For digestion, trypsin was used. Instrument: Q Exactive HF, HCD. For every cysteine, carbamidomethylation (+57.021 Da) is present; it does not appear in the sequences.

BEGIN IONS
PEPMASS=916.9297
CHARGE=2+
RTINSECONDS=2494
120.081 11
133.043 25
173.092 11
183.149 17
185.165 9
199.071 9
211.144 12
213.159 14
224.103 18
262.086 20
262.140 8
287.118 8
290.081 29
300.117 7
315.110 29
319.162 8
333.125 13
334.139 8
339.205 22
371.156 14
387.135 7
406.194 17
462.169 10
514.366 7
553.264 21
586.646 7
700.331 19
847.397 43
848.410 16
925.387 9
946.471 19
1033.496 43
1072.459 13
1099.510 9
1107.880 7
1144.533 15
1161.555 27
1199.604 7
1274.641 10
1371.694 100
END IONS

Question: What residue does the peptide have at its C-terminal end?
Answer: K = lysine.

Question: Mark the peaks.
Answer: 262.140 [y2], 319.162 [y3], 406.194 [y4], 553.264 [y5], 700.331 [y6], 847.397 [y7], 946.471 [y8], 1033.496 [y9], 1161.555 [y10], 1274.641 [y11], 1371.694 [y12], 173.092 [b2], 333.125 [b3], 462.169 [b4], 1144.533 [y10-NH3], 315.110 [b3-H2O], 183.149 [int(PI-CO)], 211.144 [int(PI)], 262.086 [int(TC)], 290.081 [int(CE)], 339.205 [int(PIQ)], 387.135 [int(CEP)], 120.081 [imm. F], 133.043 [imm. C(cam)]

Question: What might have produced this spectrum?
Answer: ATCEPIQSVFFFSGDK - 0.99

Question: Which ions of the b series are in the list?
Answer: b2, b3 and b4.

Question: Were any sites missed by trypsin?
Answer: Missed sites: 0.

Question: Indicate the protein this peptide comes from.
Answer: Vitronectin (VTN, P04004), residues 428 to 443.

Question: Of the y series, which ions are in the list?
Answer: y2, y3, y4, y5, y6, y7, y8, y9, y10, y11 and y12.